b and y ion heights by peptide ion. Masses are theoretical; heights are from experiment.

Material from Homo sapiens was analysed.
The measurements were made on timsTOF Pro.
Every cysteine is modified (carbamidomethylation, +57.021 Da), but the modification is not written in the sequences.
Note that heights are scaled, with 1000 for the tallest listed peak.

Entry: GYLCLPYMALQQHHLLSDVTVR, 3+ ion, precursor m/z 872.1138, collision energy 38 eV
474.303;701 y4
494.207;908 b4
607.291;874 b5
676.362;425 y6
704.344;333 b6
789.446;115 y7
808.947;563 y14++
867.407;1000 b7
874.467;552 y15++
902.531;379 y8
913.447;115 b15++
969.990;506 b16++
1004.525;828 y17++
1039.589;322 y9
1197.625;356 y20++
1220.611;287 b21++

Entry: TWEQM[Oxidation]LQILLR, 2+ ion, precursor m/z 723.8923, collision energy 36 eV
288.134;603 b2
288.203;624 y2
401.287;376 y3
417.177;220 b3
514.371;525 y4
545.235;184 b4
642.430;1000 y5
692.271;284 b5
755.514;418 y6
805.355;305 b6
902.549;78 y7
1030.608;333 y8
1159.582;262 b9
1159.650;192 y9

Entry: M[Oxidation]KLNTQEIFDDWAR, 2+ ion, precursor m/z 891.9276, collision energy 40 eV
246.156;548 y2
276.138;738 b2
389.222;1000 b3
432.235;984 y3
503.265;492 b4
547.262;595 y4
604.312;413 b5
662.289;484 y5
732.371;428 b6
809.358;675 y6
861.413;444 b7
922.442;738 y7
974.498;381 b8
1051.484;278 y8
1179.543;317 y9
1236.593;95 b10
1280.591;214 y10
1351.620;79 b11
1394.634;302 y11

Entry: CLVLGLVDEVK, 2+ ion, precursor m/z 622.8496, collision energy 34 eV
246.181;635 y2
274.122;668 b2
373.190;979 b3
375.224;311 y3
486.274;154 b4
490.251;1000 y4
543.296;141 b5
589.319;183 y5
702.403;178 y6
759.425;900 y7
870.475;120 b8
872.509;515 y8
971.577;726 y9
999.518;178 b9
1084.661;42 y10

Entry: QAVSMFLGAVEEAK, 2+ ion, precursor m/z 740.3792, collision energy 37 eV
299.171;618 b3
347.193;1000 y3
476.235;540 y4
575.304;764 y5
703.362;933 y7
816.446;674 y8
834.418;382 b8
963.515;225 y9
1094.555;528 y10
1181.587;494 y11
1280.656;124 y12

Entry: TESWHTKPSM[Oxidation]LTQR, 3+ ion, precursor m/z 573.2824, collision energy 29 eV
231.098;391 b2
404.225;1000 y3
424.718;826 y7++
517.309;772 y4
607.819;717 y10++
641.268;217 b5
664.345;239 y5
744.375;870 y12++
751.377;533 y6
808.896;446 y13++
848.429;533 y7
870.410;283 b7
976.524;511 y8
1077.572;272 y9

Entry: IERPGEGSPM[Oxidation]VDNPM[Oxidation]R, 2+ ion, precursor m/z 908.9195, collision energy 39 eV
399.235;787 b3
419.207;836 y3
533.250;869 y4
682.352;394 b6
747.345;1000 y6
826.405;394 b8
991.434;164 y8
1078.466;328 y9
1135.487;377 y10
1284.589;164 b12
1418.604;164 y13

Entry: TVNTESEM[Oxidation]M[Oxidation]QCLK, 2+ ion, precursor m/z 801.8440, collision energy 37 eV
315.166;714 b3
545.257;1000 b5
548.286;607 y4
695.321;833 y5
908.367;929 b8
971.399;619 y7
1058.432;607 y8
1187.474;119 y9
1288.522;333 y10

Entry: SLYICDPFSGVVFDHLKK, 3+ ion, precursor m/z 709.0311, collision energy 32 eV
364.187;254 b3
477.271;54 b4
525.351;59 y4
640.378;54 y5
687.382;286 y12++
744.896;270 y13++
787.446;260 y6
824.911;524 y14++
849.381;319 b7
869.401;270 b15++
881.453;362 y15++
886.515;151 y7
962.985;1000 y16++
985.583;232 y8
1129.636;119 y10

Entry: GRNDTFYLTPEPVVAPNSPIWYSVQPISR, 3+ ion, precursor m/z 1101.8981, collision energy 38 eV
262.151;856 y2
328.173;599 b3
443.200;295 b4
472.288;1000 y4
534.759;424 b9++
544.247;91 b5
600.346;621 y5
647.807;659 b11++
673.367;485 y11++
691.316;348 b6
696.333;455 b12++
699.415;76 y6
716.883;189 y12++
745.867;424 b13++
786.447;568 y7
795.402;629 b14++
822.431;947 y14++
830.920;879 b15++
854.379;424 b7
857.949;811 y15++
907.483;523 y16++
936.468;356 b17++
949.510;515 y8
967.463;265 b8
979.984;174 b18++
1005.544;864 y18++
1028.510;311 b19++
1068.511;424 b9
1085.052;386 b20++
1118.592;417 y20++
1135.589;432 y9
1169.115;439 y21++
1178.092;333 b21++
1225.658;83 y22++
1259.624;402 b22++
1294.606;106 b11
1345.726;333 y11
1352.674;341 b24++
1416.703;402 b25++
1432.758;174 y12
1643.854;394 y14
1660.833;83 b15

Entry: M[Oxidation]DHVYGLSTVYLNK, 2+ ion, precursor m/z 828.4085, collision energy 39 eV
261.156;489 y2
374.240;670 y3
400.129;660 b3
499.197;596 b4
537.303;1000 y4
636.372;266 y5
662.260;819 b5
719.282;245 b6
737.419;128 y6
824.451;340 y7
832.366;627 b7
937.535;745 y8
994.557;255 y9
1020.445;500 b9
1119.514;298 b10
1157.620;287 y10
1256.688;627 y11
1282.577;149 b11